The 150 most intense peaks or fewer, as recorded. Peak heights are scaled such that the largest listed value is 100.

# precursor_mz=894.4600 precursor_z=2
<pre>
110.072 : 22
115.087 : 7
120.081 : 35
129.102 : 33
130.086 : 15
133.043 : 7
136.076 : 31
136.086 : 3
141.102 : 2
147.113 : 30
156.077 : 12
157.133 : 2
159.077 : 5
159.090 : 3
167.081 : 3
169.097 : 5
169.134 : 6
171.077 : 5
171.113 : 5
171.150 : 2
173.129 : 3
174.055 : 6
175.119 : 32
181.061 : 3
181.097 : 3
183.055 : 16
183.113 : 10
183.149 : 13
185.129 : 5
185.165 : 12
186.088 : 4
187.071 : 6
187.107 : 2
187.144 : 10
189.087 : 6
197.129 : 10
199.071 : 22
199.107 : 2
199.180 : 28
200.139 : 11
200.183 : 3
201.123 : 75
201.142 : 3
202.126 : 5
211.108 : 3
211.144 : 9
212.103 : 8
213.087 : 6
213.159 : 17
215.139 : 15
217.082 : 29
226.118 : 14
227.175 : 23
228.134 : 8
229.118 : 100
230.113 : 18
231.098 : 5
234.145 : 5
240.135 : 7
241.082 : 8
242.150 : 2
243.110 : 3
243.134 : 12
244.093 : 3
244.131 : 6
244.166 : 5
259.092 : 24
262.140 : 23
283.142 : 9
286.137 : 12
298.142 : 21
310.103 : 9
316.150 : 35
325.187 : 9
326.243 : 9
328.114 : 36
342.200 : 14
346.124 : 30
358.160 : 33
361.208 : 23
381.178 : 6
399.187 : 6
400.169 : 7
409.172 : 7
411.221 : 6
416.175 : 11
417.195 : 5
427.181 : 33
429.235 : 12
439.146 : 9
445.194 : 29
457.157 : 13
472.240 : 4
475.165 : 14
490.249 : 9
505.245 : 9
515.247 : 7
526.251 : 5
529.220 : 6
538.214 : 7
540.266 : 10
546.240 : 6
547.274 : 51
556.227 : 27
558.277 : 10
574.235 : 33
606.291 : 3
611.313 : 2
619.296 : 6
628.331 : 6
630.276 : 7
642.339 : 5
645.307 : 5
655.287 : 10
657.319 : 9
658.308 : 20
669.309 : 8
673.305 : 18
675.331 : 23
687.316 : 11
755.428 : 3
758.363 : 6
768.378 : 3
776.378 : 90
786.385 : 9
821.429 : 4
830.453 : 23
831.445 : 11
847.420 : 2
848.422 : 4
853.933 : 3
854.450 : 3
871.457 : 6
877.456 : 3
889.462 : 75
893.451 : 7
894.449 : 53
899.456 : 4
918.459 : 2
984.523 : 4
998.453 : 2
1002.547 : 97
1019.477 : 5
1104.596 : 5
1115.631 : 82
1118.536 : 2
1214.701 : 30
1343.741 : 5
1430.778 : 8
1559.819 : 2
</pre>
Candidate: VEESEVIIITQGEVDK [0.90]
Theoretical neutral mass: 1786.9200 Da
Precursor error: -8.1 ppm
Share of listed intensity explained: 69%
Bond coverage: 14 of 15
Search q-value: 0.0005
Measured neutral mass: 1786.905 Da
Marked peaks:
129.102: y1-H2O
130.086: y1-NH3
147.113: y1
159.077: int(GE-CO)
185.165: int(VI-CO)
186.088: int(QG)
187.071: int(GE)
187.144: int(IT-CO)
189.087: int(ES-CO)
197.129: int(IT-H2O)
199.071: int(ES-H2O)
199.180: int(II-CO)
200.183: int(II-CO) 13C
201.123: a2
202.126: a2 13C
211.108: b2-H2O
212.103: int(TQ-H2O)
213.159: int(VI)
215.139: int(IT)
217.082: int(ES)
227.175: int(II)
229.118: b2
230.113: int(TQ)
231.098: int(EE-CO)
241.082: int(EE-H2O)
244.131: y2-H2O
259.092: int(EE)
262.140: y2
286.137: int(GEV)
298.142: int(SEV-H2O)
316.150: int(SEV)
326.243: int(VII)
328.114: int(EES-H2O)
342.200: int(EVI)
346.124: int(EES)
358.160: b3
361.208: y3
416.175: int(TQGE)
417.195: a4
427.181: b4-H2O
429.235: int(SEVI)
445.194: b4
472.240: y4-H2O
475.165: int(EESE)
490.249: y4
546.240: a5
547.274: y5
556.227: b5-H2O
574.235: b5
645.307: a6
655.287: b6-H2O
657.319: y6-H2O
658.308: y6-NH3
673.305: b6
675.331: y6
758.363: y7-H2O
768.378: b7-H2O
776.378: y7
786.385: b7
871.457: y8-H2O
889.462: y8
1002.547: y9
1115.631: y10
1214.701: y11
1343.741: y12
1430.778: y13
1559.819: y14

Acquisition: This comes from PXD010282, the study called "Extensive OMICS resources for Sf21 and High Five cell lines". The study's record names Spodoptera frugiperda and Trichoplusia ni. Conditions of this sample: strain: Sf21; material: cells; extract: tryptic peptides, high pH reversed-phase prefractionated; method: MaxQuant Andromeda peak list, HCD FTMS. The enzyme used for digestion was trypsin. Fragments with a clear isotope pattern were recalculated as singly charged ions.